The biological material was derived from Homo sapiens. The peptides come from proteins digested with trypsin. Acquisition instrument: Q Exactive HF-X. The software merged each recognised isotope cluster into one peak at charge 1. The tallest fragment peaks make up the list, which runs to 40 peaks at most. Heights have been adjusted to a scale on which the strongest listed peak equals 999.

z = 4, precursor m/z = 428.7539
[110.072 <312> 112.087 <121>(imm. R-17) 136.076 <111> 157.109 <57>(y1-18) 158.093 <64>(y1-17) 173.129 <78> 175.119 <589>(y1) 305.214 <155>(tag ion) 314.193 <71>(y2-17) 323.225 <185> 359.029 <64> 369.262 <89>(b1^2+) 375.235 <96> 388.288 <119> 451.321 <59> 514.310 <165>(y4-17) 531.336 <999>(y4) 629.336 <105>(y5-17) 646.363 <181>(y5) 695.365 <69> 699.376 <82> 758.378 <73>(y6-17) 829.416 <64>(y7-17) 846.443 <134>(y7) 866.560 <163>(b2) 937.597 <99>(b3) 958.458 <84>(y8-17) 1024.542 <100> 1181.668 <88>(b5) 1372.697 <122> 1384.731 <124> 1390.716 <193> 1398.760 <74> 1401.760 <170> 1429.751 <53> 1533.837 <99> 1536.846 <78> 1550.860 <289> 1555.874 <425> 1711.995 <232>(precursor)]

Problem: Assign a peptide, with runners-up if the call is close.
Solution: (tmtpro)-K(tmtpro)EAEDSLRR
Chance of being right: 0.99
Other possibilities: none in contention

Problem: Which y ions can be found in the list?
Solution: y1, y4, y5 and y7.

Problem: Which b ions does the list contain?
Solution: b1, b2, b3 and b5.

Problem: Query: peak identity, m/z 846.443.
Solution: At m/z 846.443: y7, corresponding to the last 7 residues (AEDSLRR), charge 1+.